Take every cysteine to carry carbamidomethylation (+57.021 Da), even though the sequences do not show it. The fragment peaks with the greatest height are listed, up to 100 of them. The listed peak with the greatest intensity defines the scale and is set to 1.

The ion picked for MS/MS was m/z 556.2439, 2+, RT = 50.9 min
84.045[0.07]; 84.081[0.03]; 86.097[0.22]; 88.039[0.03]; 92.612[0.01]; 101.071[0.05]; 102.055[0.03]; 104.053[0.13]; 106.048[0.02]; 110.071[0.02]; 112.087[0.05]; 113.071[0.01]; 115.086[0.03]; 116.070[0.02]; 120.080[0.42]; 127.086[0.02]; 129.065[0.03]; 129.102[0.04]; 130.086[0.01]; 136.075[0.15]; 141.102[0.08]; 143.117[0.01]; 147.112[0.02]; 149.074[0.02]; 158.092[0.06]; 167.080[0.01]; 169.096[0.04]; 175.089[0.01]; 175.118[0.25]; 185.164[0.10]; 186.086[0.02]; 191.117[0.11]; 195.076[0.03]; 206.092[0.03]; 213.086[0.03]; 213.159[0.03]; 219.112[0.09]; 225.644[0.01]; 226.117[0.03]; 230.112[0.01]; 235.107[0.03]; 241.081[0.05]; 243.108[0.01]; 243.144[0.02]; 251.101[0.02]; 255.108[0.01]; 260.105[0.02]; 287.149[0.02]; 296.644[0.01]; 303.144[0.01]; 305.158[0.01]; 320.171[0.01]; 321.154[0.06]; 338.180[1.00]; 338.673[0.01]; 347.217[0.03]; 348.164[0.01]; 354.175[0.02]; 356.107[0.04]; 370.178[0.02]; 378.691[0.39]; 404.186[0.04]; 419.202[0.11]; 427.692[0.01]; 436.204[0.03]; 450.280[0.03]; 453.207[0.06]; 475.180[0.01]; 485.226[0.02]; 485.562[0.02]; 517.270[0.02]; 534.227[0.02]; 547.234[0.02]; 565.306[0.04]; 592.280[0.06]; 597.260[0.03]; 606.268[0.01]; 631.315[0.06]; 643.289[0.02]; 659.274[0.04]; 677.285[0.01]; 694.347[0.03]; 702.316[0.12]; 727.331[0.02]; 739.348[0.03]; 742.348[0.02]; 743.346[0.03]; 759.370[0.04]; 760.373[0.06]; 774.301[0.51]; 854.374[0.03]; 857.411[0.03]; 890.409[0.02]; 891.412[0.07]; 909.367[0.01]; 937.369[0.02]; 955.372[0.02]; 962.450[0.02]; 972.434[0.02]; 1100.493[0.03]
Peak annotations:
y1 +R 175.118
y2 +Y 338.180
y3 +D 453.207
y4++ +R 305.158
y5++ +F 378.691
y6++ +D 436.204
b2 +[-17.0265]-QE 241.081
b3 +D 356.107
b5 +FR 659.274
b6 +D 774.301
b7 +Y 937.369
y1-NH3 158.092
y2-H2O 320.171
y2-NH3 321.154
y4-NH3 592.280
y4-NH3++ 296.644
y5-NH3 739.348
y5-NH3++ 370.178
y6-NH3 854.374
y6-NH3++ 427.692
a1 84.045
a2 213.086
a7 909.367
precursor-H2O++ 547.234
int. DFR 419.202
int. DFRD 534.227
imm(D) 88.039
imm(Q) 101.071
imm(E) 102.055
imm(R-NH3) 112.087
imm(F) 120.080
imm(Y) 136.075
Possible peptides:
* [-17.0265]-QEDFRDYR, 0.99
Monoisotopic mass: 1110.4730 Da | Error: +0.2 ppm | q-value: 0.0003 | Neutral mass: 1110.473 Da | Order not shown by the fragments: Q1-E2
Probable co-eluting peptide: FAMQNLNDR [z=2] - b2 219.112, y3 404.186, y4 517.270, y5 631.315, y6 759.370, y7 890.409

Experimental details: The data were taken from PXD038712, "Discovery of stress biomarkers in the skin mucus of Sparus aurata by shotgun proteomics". Origin (species): Sparus aurata. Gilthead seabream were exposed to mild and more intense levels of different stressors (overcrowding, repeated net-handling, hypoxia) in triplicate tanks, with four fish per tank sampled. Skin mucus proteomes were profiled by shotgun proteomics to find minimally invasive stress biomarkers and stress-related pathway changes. The peptides result from digestion with trypsin. MS used: Q Exactive.